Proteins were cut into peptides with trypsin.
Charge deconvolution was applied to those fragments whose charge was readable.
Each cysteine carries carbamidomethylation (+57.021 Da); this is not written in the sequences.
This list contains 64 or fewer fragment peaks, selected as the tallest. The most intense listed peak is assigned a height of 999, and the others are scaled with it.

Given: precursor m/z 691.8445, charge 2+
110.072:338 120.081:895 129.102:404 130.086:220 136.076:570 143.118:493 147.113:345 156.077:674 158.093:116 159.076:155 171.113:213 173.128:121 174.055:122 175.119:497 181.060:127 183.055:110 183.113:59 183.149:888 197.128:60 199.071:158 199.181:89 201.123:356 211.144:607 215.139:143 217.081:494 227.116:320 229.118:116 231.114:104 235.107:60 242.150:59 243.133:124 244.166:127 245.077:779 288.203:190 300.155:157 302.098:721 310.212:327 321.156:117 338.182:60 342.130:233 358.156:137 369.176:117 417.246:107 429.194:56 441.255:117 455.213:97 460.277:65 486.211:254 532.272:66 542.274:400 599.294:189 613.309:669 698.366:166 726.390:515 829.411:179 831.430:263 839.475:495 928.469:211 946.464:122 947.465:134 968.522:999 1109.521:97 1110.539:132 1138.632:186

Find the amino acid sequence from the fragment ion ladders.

The precursor ion at m/z 691.8445 carries charge 2+, so its neutral mass is 1381.674 Da.

Reading the y ions from the C-terminus, with water plus a proton (19.018) as the start:
y1 156.077: +137.059 = H
y2 227.116: +71.039 = A
y3 358.156: +131.040 = M
y4 429.194: +71.038 = A
y5 486.211: +57.017 = G
y6 599.294: +113.083 = L/I
y7 698.366: +99.072 = V
y8 829.411: +131.045 = M
y9 928.469: +99.058 = V
From the final y ion to the whole peptide (MH+): 454.21 = a gap, left open

b series from the N-terminal end, starting value H+ (1.007):
b2 245.077: +244.070 = a gap, perhaps D + E, or M(+15.99) + P
b3 342.130: +97.053 = P
b4 455.213: +113.083 = L/I

Together the steps give [244.070 Da]PLVMVLGAMAH, with each open stretch written as its mass. Leu and Ile weigh the same, so both are written L.

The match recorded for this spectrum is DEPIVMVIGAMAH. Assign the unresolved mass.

244.070: DE, 244.070 by calculation
Peptide mass: 1381.673 Da (calculated).

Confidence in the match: 99%
Explained peaks:
110.072,immonium H
156.077,y1
217.081,a2
227.116,y2
242.150,internal IGA
245.077,b2
300.155,y6^2
310.212,internal PIV
342.130,b3
358.156,y3
429.194,y4
441.255,internal PIVM
455.213,b4
486.211,y5
599.294,y6
698.366,y7
829.411,y8
928.469,y9
1138.632,y11